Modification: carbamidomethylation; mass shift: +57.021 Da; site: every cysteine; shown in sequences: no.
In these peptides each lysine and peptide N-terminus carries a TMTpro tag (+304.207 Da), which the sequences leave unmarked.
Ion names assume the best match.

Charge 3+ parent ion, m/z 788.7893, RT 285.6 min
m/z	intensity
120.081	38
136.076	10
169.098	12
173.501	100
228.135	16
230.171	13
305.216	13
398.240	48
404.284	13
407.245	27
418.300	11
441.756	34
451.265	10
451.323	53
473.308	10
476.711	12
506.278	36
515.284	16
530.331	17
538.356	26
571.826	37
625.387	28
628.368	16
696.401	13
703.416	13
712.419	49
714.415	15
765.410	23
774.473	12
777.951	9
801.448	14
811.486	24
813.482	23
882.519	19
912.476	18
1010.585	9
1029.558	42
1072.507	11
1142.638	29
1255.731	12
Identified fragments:
y1 +K 451.32
y2 +S 538.36
y3 +S 625.39
y4 +S 712.42
y5 +V 811.49
y6 +A 882.52
y7 +Q 1010.59
b2 +PA 473.31
b3 +G 530.33
b5 +PS 714.42
b6 +V 813.48
b8 +SE 1029.56
b9 +L 1142.64
b10 +I 1255.73
b5-H2O 696.40
internal VQ 228.14
internal VQAV 398.24
tag ion 305.22
Sequence: PAGPSVSELIVQAVSSSK
Confidence: 99%
Formula: C92[13C]14H180N22[15N]4O33
Calculated mass: 2363.3557 Da
Mass error: -4.1 ppm
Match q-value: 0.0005
Protein: Histone H1.1 (H1-1, P43275)
Observed mass: 2363.346 Da

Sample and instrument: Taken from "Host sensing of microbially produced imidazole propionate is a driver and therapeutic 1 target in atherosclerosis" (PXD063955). The sample was sourced from Mus musculus. Protein cleavage by trypsin. Spectra were recorded on Orbitrap Fusion using HCD fragmentation.